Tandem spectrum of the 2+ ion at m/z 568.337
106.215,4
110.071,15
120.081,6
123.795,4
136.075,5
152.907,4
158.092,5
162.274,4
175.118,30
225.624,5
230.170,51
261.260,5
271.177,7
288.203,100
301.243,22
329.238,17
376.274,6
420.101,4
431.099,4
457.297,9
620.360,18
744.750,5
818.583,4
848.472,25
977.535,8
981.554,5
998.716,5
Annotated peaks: 136.075 -> immonium Y, 158.092 -> y_1-NH3, 175.118 -> y_1, 230.170 -> cleaved tag, 271.177 -> y_2-NH3, 288.203 -> y_2, 301.243 -> a_1, 329.238 -> b_1, 457.297 -> b_2, 620.360 -> b_3, 848.472 -> b_5
Best match: [TMT6plex]-VQYIDLR (probable, 95%)
Formula: C49[13C]4H87N12[15N]O14
Calculated mass: 1134.6600 Da
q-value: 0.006
Residues the ladder does not order: I4-D5

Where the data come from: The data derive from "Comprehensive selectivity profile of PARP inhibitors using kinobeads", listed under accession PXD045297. Species: Homo sapiens. Conditions of this sample: material: lysate mix of HEK293, K-562, HepG2 cells and placenta; method: kinobeads pull-down, TMT labelled. Proteins were digested with trypsin.